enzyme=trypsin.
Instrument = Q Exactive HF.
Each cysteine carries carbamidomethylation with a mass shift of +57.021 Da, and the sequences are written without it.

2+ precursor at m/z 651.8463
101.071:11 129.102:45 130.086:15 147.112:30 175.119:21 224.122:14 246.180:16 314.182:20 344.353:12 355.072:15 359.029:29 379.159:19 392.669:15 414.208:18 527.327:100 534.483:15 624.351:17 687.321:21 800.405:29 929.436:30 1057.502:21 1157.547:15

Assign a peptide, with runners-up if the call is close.
1) RAADCILEQVK (prob. 0.99)

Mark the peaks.
147.112 (y1), 246.180 (y2), 414.208 (b4), 687.321 (b6), 800.405 (b7), 1057.502 (b9), 129.102 (y1-H2O), 130.086 (y1-NH3), 101.071 (imm Q)

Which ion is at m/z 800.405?
m/z 800.405 is b7: the first 7 residues (RAADCIL), charge 1+.